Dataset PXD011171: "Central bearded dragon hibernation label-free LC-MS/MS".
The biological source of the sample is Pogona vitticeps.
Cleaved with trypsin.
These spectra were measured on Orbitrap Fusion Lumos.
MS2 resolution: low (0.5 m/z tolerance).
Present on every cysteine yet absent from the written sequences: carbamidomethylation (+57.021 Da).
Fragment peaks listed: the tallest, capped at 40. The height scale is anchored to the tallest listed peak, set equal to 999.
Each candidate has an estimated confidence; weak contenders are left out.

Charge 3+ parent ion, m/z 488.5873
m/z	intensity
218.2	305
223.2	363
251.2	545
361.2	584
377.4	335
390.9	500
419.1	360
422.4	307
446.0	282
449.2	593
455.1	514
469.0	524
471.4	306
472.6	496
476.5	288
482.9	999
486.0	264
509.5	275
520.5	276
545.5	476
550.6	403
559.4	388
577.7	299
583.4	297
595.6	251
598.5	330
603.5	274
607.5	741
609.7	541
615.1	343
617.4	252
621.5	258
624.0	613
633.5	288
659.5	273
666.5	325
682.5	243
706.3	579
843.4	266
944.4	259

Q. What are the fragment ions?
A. 218.2 [y2]; 223.2 [a2]; 251.2 [b2]; 422.4 [y7++]; 472.6 [y8++]; 482.9 [precursor-H2O+++]; 486.0 [b9-H2O++]; 520.5 [b5]; 550.6 [y10++ or b10-H2O++]; 559.4 [b10++]; 603.5 [b6-H2O]; 607.5 [y11++]; 621.5 [b6]; 624.0 [b11++]; 659.5 [b12++]; 706.3 [y6]; 843.4 [y7]; 944.4 [y8]

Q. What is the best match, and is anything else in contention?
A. HLIGVTHTEEEAK (99%)

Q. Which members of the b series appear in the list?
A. b2, b5, b6, b10, b11 and b12.

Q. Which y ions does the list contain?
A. y2, y6, y7, y8 and y11.